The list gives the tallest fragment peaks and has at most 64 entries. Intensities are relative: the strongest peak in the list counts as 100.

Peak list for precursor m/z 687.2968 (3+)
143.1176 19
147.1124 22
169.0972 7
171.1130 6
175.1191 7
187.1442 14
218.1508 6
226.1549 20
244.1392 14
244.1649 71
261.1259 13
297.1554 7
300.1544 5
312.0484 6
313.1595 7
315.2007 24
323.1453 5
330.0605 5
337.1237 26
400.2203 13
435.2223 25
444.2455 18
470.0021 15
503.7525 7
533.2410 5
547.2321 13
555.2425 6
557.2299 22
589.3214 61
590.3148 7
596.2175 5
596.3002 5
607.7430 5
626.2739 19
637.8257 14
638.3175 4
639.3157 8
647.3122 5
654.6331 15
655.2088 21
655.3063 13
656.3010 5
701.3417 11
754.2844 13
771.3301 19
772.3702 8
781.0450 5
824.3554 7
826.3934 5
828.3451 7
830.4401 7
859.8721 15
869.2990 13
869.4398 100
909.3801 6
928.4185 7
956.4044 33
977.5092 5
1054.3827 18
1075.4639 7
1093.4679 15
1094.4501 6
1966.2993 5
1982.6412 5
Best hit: RSS(+79.97)EDVDGQHPAQEEAPK
Posterior probability: 60%
Other contenders: RS(+79.97)SEDVDGQHPAQEEAPK (35%)
Localization is not certain.
What each peak is (top candidate): {"147.1124": "y1", "244.1649": "y2", "315.2007": "y3", "444.2455": "y4", "701.3417": "y6", "772.3702": "y7", "869.4398": "y8", "435.2223": "y8^2+", "503.7525": "y9^2+", "596.3002": "y11^2+", "244.1392": "b2", "655.2088": "b5", "754.2844": "b6", "869.2990": "b7", "1054.3827": "b9", "596.2175": "b10^2+", "226.1549": "y2-H2O", "313.1595": "b3-H3PO4", "557.2299": "b5-H3PO4", "656.3010": "b6-H3PO4", "771.3301": "b7-H3PO4", "828.3451": "b8-H3PO4", "956.4044": "b9-H3PO4", "1093.4679": "b10-H3PO4", "547.2321": "b10-H3PO4^2+", "824.3554": "b15-H3PO4^2+", "859.8721": "b16-H3PO4^2+", "654.6331": "prec-H3PO4^3+", "169.0972": "internal-PA", "297.1554": "internal-PAQ", "323.1453": "internal-GQH", "555.2425": "internal-PAQEE", "626.2739": "internal-PAQEEA"}

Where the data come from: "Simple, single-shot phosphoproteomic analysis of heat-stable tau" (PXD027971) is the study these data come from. Organisms in this study: Macaca mulatta and Rattus norvegicus. Conditions of this sample: material: dorsolateral prefrontal cortex; time: 15.5 years of age; age group: young; extract: heat-stable fraction, TiO2 phosphopeptide enrichment. Proteins were digested with trypsin. Acquisition instrument: Q Exactive.